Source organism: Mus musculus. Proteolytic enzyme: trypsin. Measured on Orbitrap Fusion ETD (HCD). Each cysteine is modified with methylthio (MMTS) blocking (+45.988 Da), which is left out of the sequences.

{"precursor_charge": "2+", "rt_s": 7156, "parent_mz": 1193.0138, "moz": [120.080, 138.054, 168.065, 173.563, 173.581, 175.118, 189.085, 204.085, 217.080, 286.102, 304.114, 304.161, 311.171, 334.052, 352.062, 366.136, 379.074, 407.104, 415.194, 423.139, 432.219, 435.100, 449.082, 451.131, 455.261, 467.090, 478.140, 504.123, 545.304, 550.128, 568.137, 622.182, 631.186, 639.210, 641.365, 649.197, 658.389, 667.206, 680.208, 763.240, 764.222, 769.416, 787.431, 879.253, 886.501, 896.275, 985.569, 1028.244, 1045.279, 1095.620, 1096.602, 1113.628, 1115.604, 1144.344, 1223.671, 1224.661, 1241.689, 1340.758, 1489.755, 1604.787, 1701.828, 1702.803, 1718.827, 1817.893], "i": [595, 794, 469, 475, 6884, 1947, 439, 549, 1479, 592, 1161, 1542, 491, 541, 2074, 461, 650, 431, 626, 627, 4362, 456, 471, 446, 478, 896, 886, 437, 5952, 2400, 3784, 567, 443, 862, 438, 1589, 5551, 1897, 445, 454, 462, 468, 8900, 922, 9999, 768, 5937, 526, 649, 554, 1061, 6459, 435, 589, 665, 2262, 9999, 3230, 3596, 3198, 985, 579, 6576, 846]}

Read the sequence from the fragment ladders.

The precursor, m/z 1193.0138 with charge state 2+, has neutral mass 2384.013 Da.

y ions: C-terminus first, starting mass water plus a proton (19.018):
y1 175.118: +156.100 = R
y2 304.161: +129.043 = E
y3 432.219: +128.058 = Q
y4 545.304: +113.085 = L/I
y5 658.389: +113.085 = L/I
y6 787.431: +129.042 = E
y7 886.501: +99.070 = V
y8 985.569: +99.068 = V
y9 1113.628: +128.059 = Q
y10 1241.689: +128.061 = Q
y11 1340.758: +99.069 = V
y12 1489.755: +148.997 = C(+45.99)
y13 1604.787: +115.032 = D
y14 1718.827: +114.040 = N
y15 1817.893: +99.066 = V
What is left from the last y ion to MH+: 567.13 = a gap that this step does not resolve

Here is the b series, read from the N-terminus and starting from a proton (1.007):
b2 217.080: +216.073 = a mass that would fit D + T, or E + S
b3 304.114: +87.034 = S
b5 568.137: +264.023 = a mass that would fit C(+45.99) + D
b6 667.206: +99.069 = V
b8 896.275: +229.069 = a mass that would fit D + N
b9 1045.279: +149.004 = C(+45.99)
b10 1144.344: +99.065 = V

Putting the steps together: (216.073 Da)S(264.023 Da)VNDCVQQVVELLQER. This is not a full sequence. Any L could be I.

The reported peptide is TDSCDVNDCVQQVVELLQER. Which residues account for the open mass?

The gap of 216.073 is TD, calculated 216.075.
The gap of 264.023 is C[+45.9877]D, calculated 264.024.
The whole peptide comes to 2384.012 Da, against 2384.013 measured.

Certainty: secure, 99%
Explained peaks:
175.118	y1
189.085	a2
217.080	b2
286.102	b3-H2O
304.114	b3
304.161	y2
334.052	DSC-H2O internal
352.062	DSC internal
379.074	NDC internal
415.194	y3-NH3
432.219	y3
435.100	b4-H2O
451.131	SCDV internal
455.261	VQQV internal
467.090	DSCD internal
478.140	CDVN internal
545.304	y4
550.128	b5-H2O
568.137	b5
639.210	a6
641.365	y5-NH3
649.197	b6-H2O
658.389	y5
667.206	b6
763.240	b7-H2O
764.222	b7-NH3
769.416	y6-H2O
787.431	y6
879.253	b8-NH3
886.501	y7
896.275	b8
985.569	y8
1028.244	b9-NH3
1045.279	b9
1095.620	y9-H2O
1096.602	y9-NH3
1113.628	y9
1144.344	b10
1223.671	y10-H2O
1224.661	y10-NH3
1241.689	y10
1340.758	y11
1489.755	y12
1604.787	y13
1718.827	y14
1817.893	y15